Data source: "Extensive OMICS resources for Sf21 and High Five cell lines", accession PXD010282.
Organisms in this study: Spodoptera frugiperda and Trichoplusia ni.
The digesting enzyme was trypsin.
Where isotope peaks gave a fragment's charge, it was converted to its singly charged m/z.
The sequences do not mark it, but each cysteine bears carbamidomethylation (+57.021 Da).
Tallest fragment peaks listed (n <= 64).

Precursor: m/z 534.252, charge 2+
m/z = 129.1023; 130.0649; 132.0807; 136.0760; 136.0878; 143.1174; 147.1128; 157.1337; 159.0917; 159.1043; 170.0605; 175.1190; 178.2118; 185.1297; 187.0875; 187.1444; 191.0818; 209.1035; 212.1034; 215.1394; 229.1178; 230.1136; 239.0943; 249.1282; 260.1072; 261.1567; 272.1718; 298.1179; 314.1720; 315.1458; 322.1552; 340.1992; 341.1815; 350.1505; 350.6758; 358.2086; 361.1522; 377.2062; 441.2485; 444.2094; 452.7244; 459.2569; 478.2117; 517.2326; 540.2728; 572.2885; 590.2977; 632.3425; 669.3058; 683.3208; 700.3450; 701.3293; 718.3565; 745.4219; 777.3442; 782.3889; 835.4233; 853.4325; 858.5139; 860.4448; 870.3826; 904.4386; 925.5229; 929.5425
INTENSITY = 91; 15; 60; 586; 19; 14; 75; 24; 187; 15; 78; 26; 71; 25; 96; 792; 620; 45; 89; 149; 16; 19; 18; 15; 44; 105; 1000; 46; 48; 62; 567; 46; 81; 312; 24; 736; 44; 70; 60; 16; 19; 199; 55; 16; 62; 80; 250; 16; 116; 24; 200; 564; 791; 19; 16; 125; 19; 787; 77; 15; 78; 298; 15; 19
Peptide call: YWQMTPNK
Assignment confidence: 0.99
Modifications: none | Chemical formula: C49H70N12O13S | Share of listed intensity explained: 54% | Bond coverage: 7 of 7 | Protein's organism: Trichoplusia ni | Measured neutral mass: 1066.489 Da
Marked peaks:
  129.1023 y1-H2O+
  136.0760 Y immonium
  147.1128 y1+
  159.0917 W immonium
  212.1034 int PN
  260.1072 int QM
  261.1567 y2+
  315.1458 int WQ
  322.1552 a2+
  340.1992 y3-H2O+
  341.1815 y3-NH3+
  350.1505 b2+
  350.6758 y6-H2O++
  358.2086 y3+
  361.1522 int QMT
  441.2485 y4-H2O+
  444.2094 y7-NH3++
  452.7244 y7++
  459.2569 y4+
  478.2117 b3+
  572.2885 y5-H2O+
  590.2977 y5+
  700.3450 y6-H2O+
  701.3293 y6-NH3+
  718.3565 y6+
  904.4386 y7+